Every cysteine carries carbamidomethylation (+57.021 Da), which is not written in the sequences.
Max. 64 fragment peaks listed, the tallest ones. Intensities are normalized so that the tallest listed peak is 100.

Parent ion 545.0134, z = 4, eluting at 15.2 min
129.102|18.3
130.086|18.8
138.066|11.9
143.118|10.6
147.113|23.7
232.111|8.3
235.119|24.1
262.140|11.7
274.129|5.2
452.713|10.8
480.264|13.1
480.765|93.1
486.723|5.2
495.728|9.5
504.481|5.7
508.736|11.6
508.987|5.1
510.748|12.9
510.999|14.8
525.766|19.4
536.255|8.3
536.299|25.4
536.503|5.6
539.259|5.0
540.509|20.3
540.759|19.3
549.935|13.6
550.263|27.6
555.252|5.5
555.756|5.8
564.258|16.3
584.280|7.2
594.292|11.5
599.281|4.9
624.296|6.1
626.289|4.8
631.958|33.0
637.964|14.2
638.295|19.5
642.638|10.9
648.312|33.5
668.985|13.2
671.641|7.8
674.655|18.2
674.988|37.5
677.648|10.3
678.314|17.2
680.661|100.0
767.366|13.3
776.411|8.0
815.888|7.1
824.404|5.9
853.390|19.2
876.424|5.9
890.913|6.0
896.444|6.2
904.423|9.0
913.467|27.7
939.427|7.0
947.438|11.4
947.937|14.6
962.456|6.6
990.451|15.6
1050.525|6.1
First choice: HPGGRGNAGGEHHHRINMDK (high)
Theoretical neutral mass: 2176.0205 Da | Precursor error: +1.8 ppm | Matched intensity: 46% | Protein match: Large ribosomal subunit protein uL15 (LOC113508582, A0A7E5X521) | Residues: 28-47 | Taxon: Trichoplusia ni | Precursor neutral mass: 2176.024 Da | Order not fixed by the main ion series: G3-G6, N7-E11, R15-M18
Peaks accounted for: y19^3+ at 680.661, y18^3+ at 648.312, y7 at 913.467, b2 at 235.119, y1 at 147.113, precursor-H2O^4+ at 540.509, y8^2+ at 525.766, precursor-NH3^4+ at 540.759, y1-NH3 at 130.086, y1-H2O at 129.102, b12^2+ at 564.258, b11 at 990.451, y19^4+ isotope at 510.999, y19^4+ at 510.748, y2 at 262.140, y9^2+ at 594.292, b19^3+ at 677.648, b11^2+ at 495.728, y6 at 776.411, a11 at 962.456, y7-NH3 at 896.444, y8 at 1050.525, b12-H2O^2+ isotope at 555.756, b12-H2O^2+ at 555.252, b11-H2O^2+ at 486.723, b3-H2O at 274.129, y14^3+ at 539.259

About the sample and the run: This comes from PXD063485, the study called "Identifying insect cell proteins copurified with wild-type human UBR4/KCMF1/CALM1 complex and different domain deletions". The material is from Trichoplusia ni. The digestion used trypsin. The measurements used Orbitrap Exploris 480 as the mass spectrometer and HCD for fragmentation.